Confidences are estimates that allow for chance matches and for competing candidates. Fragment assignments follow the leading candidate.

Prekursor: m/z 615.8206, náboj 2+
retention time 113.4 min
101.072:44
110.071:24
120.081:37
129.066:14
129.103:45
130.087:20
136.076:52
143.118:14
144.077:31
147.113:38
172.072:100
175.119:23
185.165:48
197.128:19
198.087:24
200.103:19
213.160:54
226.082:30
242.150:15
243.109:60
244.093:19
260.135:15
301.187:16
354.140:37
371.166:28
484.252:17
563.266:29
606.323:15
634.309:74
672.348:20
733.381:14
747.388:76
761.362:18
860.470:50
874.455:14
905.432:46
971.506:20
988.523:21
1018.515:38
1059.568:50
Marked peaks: 147.113 y_1, 563.266 y_5, 634.309 y_6, 747.388 y_7, 860.470 y_8, 988.523 y_9, 1059.568 y_10, 172.072 b_1, 243.109 b_2, 371.166 b_3, 484.252 b_4, 129.103 y_1-H2O, 130.087 y_1-NH3, 971.506 y_9-NH3, 226.082 b_2-NH3, 354.140 b_3-NH3, 144.077 a_1, 200.103 internal-AQ, 242.150 internal-QI, 101.072 immonium Q
Peptide candidates:
  (+43.01)-QAQILASEAEK	99%
Elemental formula: C51H87N15O20
Calculated mass: 1229.6252 Da
Bonds covered: 7 of 10
Protein: Stomatin-like protein 2, mitochondrial (STOML2, Q9UJZ1)
Residues: 223-233
Observed mass: 1229.627 Da
Order not fixed by the main ion series: S7-E10

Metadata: Source species: Homo sapiens. Experimental condition: material: cell line; strain: TOV112D. Protein digestion was performed with trypsin. How were the ions fragmented? By HCD.